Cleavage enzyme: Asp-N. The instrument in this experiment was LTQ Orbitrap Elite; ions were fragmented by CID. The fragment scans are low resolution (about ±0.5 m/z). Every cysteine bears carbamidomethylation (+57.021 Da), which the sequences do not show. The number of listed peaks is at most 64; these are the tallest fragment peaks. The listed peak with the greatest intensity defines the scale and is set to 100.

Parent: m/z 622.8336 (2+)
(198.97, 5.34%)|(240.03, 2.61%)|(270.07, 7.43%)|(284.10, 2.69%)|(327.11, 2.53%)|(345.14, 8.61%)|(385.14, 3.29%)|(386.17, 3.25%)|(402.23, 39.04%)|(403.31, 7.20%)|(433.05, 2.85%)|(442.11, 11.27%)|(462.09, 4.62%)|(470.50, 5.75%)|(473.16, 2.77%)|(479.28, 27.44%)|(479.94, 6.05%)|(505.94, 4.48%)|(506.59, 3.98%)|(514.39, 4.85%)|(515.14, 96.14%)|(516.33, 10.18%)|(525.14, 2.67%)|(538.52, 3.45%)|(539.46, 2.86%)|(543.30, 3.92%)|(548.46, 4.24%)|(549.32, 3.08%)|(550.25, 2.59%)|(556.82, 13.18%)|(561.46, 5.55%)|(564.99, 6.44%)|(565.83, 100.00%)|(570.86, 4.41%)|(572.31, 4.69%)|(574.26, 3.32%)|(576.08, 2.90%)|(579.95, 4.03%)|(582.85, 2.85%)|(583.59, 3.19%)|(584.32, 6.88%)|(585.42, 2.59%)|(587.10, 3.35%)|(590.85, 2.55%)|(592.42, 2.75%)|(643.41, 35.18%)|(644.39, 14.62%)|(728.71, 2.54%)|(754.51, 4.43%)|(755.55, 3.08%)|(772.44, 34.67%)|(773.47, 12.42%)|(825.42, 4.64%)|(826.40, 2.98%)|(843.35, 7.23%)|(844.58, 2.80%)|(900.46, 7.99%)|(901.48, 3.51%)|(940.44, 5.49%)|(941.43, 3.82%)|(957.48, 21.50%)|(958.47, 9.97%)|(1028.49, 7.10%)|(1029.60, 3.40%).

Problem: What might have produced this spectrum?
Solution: DTAGQEKLGGLR
Reliability: 99%

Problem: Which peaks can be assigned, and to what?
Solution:
m/z 402.23: y4
m/z 515.14: y5
m/z 643.41: y6
m/z 772.44: y7
m/z 957.48: y9
m/z 1028.49: y10
m/z 473.16: b5
m/z 843.35: b8
m/z 385.14: y4-NH3
m/z 754.51: y7-H2O
m/z 198.97: b2-H2O
m/z 825.42: b8-H2O
m/z 574.26: a6
m/z 345.14: b4 or y3
m/z 479.28: y9++ or b10++
m/z 403.31: y4 isotope
m/z 516.33: y5 isotope
m/z 644.39: y6 isotope
m/z 773.47: y7 isotope
m/z 958.47: y9 isotope
m/z 1029.60: y10 isotope